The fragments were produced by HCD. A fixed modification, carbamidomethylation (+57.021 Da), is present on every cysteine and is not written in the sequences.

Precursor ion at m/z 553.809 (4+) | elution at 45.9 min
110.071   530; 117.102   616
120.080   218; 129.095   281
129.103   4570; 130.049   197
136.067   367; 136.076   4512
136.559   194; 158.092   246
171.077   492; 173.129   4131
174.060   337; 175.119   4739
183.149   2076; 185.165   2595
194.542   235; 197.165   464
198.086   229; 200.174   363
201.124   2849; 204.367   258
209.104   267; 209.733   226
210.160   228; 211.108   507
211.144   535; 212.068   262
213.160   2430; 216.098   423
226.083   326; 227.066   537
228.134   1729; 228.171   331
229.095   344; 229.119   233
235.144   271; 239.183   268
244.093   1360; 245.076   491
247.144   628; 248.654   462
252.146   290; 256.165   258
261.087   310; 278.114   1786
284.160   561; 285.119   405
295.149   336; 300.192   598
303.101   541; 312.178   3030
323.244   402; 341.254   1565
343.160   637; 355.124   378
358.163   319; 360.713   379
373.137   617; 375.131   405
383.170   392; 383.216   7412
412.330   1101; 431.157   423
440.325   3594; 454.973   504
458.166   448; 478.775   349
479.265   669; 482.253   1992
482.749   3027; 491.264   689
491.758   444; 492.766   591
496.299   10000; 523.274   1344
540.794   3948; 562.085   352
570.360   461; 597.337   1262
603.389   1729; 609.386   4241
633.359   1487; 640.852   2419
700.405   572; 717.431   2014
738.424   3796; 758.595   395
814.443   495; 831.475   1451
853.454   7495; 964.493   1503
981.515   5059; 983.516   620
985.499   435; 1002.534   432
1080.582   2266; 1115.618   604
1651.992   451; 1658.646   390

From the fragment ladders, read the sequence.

The precursor is at m/z 553.809, its charge is 4+, and its neutral mass is 2211.207 Da.

The y ions, taken from the C-terminus, build up from water plus a proton (19.018):
y1 175.119: +156.101 = R
y2 312.178: +137.059 = H
y3 383.216: +71.038 = A
y4 496.299: +113.083 = L/I
y5 609.386: +113.087 = L/I
y6 738.424: +129.038 = E
y7 853.454: +115.030 = D
y8 981.515: +128.061 = Q
y9 1080.582: +99.067 = V
MH+ minus the last y ion: 1131.63 = an unread stretch

b series, reading in from the N-terminus, initial value a proton (1.007):
b2 228.171: +227.164 = maybe K + V; order not shown
b3 341.254: +113.083 = L/I
b4 440.325: +99.071 = V
b5 603.389: +163.064 = Y
b6 717.431: +114.042 = N
b7 831.475: +114.044 = N

The complement of y 1080.582 lies 301.16 from b 831.475: an unread stretch

Partial sequence: (227.164 Da)LVYNN(301.16 Da)VQDELLAHR. Mass does not tell L from I, so L stands for either.

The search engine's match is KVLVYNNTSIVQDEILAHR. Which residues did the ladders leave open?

Gap 227.164 -> KV (227.163)
Gap 301.16 -> TSI (301.164)
Whole peptide: calculated 2211.201 Da, measured 2211.207.

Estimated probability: 99%
Fragment ions: 110.071 is imm H, 136.076 is imm Y, 158.092 is y1-NH3, 173.129 is internal-SI-CO, 175.119 is y1, 185.165 is internal-VL-CO, 198.086 is internal-NT-H2O, 200.174 is a2, 201.124 is internal-SI, 209.104 is internal-AH, 210.160 is b2-H2O, 211.144 is b2-NH3, 213.160 is internal-VL, 216.098 is internal-NT, 227.066 is internal-DE-H2O, 228.134 is internal-VQ, 228.171 is b2, 229.095 is internal-NN, 244.093 is internal-QD, 245.076 is internal-DE, 248.654 is y4 2+, 278.114 is internal-YN, 295.149 is y2-NH3, 300.192 is internal-SIV, 312.178 is y2, 323.244 is b3-H2O, 341.254 is b3, 343.160 is internal-VQD, 355.124 is internal-QDE-H2O, 358.163 is internal-DEI, 360.713 is y6-H2O 2+, 373.137 is internal-QDE, 383.216 is y3, 412.330 is a4, 440.325 is b4, 482.253 is y8-H2O 2+, 482.749 is y8-NH3 2+, 491.264 is y8 2+, 496.299 is y4, 540.794 is y9 2+, 597.337 is y10 2+, 603.389 is b5, 609.386 is y5, 640.852 is y11 2+, 700.405 is b6-NH3, 717.431 is b6, 738.424 is y6, 814.443 is b7-NH3, 831.475 is b7, 853.454 is y7, 964.493 is y8-NH3, 981.515 is y8, 1002.534 is b9-NH3, 1080.582 is y9, 1115.618 is b10-NH3